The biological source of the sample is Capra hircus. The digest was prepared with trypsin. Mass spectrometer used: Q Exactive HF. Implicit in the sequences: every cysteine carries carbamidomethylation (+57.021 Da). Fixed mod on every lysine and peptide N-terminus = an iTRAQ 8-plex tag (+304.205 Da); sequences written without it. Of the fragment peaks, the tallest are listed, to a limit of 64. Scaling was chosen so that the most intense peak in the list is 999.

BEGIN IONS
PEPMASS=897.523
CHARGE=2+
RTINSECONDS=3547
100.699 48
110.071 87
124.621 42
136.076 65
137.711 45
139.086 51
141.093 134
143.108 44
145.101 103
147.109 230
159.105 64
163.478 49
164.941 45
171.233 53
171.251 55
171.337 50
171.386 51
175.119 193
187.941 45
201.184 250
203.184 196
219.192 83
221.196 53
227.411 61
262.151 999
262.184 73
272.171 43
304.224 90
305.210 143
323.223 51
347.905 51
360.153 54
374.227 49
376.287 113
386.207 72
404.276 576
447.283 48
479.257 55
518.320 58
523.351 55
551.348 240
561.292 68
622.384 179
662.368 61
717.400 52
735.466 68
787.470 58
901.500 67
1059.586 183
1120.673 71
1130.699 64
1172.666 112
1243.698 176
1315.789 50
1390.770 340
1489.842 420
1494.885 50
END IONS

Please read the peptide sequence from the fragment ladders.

At charge 2+, a precursor m/z of 897.523 gives a neutral mass of 1793.031 Da.

y ions, from the C-terminus, starting at water plus a proton (19.018):
y1 175.119: +156.101 = R
y2 262.151: +87.032 = S
y? 561.292: +299.141 = residues not identified by this step
y? 787.470: +226.178 = a mass that would fit L/I + L/I
y? 901.500: +114.030 = N
y? 1059.586: +158.086 = possibly A + S, or G + T
y? 1172.666: +113.080 = L/I
y? 1243.698: +71.032 = A
y? 1390.770: +147.072 = F
Last y ion to whole peptide (MH+): 403.27 = V with the terminal +304.21

From the N-terminus, the b series, with one proton (1.007) as its origin:
b1 404.276: +403.269 = V with the terminal +304.21
b2 551.348: +147.072 = F
b3 622.384: +71.036 = A
b4 735.466: +113.082 = L/I
b? 1120.673: +385.207 = residues not identified by this step

The complement of y 787.470 lies 113.10 from b 1120.673: L/I
The complement of y 561.292 lies 113.08 from b 1120.673: L/I

So far the sequence reads VFAL(158.086 Da)NLL(299.141 Da)SR, with masses in place of the unread parts. L = Leu or Ile.

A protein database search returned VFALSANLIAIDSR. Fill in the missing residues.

SA accounts for the 158.086 gap (calc. 158.069).
AID accounts for the 299.141 gap (calc. 299.148).
Total: 1793.035 Da calculated, 1793.031 Da from the precursor.

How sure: 99%
Annotation: y_1 at 175.119; y_2 at 262.151; tag ion at 305.210; y_3-NH3 at 360.153; a_1 at 376.287; b_1 at 404.276; a_2 at 523.351; b_2 at 551.348; y_5 at 561.292; b_3 at 622.384; b_4 at 735.466; y_7 at 787.470; y_8 at 901.500; y_10 at 1059.586; b_8 at 1120.673; y_11 at 1172.666; y_12 at 1243.698; y_13 at 1390.770